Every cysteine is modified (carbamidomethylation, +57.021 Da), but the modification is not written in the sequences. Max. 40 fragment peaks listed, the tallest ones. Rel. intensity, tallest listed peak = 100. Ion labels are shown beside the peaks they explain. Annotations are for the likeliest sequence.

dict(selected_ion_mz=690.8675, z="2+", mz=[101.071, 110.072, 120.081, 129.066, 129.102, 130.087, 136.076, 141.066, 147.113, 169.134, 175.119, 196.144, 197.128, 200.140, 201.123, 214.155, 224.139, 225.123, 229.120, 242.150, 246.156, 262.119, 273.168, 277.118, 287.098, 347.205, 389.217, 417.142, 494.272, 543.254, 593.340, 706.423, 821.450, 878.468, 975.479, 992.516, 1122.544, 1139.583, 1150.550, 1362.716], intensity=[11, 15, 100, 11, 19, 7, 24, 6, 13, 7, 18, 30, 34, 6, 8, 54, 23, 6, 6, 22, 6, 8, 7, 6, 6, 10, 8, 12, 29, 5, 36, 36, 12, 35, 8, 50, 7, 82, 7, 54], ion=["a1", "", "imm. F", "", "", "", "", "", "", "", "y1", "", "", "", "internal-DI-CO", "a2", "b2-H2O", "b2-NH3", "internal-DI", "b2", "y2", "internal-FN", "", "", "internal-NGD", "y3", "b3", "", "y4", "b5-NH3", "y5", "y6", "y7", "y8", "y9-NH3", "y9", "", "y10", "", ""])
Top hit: QLFNGDIVFTAR
Estimated confidence: 0.99
Alternative assignments: none in contention
Chemical formula: C63H97N17O18; Calculated mass: 1379.7197 Da; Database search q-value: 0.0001; Taxon: Danio rerio; Residues the ladder does not order: Q1-L2

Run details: Organism(s): Danio rerio. Conditions of this sample: material: larval heads. The digest was prepared with trypsin. Instrument used: Q Exactive. The peak lists were processed by MaxQuant, which moves fragments of known charge to their 1+ m/z.